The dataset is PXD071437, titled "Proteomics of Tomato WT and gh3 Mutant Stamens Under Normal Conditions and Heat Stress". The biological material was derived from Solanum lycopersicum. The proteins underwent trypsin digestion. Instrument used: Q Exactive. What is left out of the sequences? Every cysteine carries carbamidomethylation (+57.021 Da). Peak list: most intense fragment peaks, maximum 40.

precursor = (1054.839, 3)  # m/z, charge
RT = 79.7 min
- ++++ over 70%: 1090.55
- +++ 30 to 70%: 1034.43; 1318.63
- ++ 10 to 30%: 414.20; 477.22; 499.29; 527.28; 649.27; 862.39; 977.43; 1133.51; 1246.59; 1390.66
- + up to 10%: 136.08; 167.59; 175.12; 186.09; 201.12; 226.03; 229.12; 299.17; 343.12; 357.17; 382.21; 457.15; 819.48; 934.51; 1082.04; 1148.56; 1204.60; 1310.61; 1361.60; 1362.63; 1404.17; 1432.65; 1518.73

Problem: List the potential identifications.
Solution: VEQGIPEDDPRNPAVIADLVGDNVGDCAAR
Estimated probability: 99%
Other contenders: -

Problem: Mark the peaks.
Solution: 175.12 is y1, 186.09 is QG internal, 201.12 is a2, 229.12 is b2, 299.17 is QGI internal, 357.17 is b3, 414.20 is b4, 477.22 is y4, 499.29 is a5, 527.28 is b5, 649.27 is y6, 862.39 is y8, 977.43 is y9, 1034.43 is y10, 1082.04 is y21-NH3++, 1090.55 is y21++, 1133.51 is y11, 1246.59 is y12, 1318.63 is y25++, 1361.60 is y13, 1432.65 is y14, 1518.73 is b14

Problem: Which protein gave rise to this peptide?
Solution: H(+)-exporting diphosphatase (LeVP3, K4BTH5), residues 283 to 312.

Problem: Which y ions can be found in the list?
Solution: y1, y4, y6, y8, y9, y10, y11, y12, y13, y14, y21 and y25.